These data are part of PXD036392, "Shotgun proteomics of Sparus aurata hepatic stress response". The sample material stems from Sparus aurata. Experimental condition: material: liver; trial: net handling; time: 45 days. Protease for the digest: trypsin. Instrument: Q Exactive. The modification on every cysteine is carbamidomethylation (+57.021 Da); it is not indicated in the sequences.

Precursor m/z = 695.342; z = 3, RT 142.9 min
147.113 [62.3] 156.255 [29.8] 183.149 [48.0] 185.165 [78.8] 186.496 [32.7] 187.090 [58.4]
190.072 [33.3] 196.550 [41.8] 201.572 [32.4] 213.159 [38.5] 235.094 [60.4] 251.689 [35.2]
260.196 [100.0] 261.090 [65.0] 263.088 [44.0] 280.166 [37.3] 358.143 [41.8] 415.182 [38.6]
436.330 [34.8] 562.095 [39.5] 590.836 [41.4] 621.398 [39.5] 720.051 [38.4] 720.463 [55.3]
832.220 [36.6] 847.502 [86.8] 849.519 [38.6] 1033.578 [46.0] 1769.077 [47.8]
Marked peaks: 147.113: y1 +K; 260.196: y2 +I; 621.398: y5 +FTI; 720.463: y6 +V; 263.088: b2 +MM; 235.094: a2; 358.143: int. MEP
Call: MMMEPLSVNDSEVFTIIK
ID confidence: 90%
Chemical formula: C91H150N20O29S3
Monoisotopic mass: 2083.0040 Da
Backbone bonds with an ion: 5 of 17
Protein match: Serine hydroxymethyltransferase (SHMT1, A0A671WIA5)
Location: 23-40
Precursor neutral mass: 2083.004 Da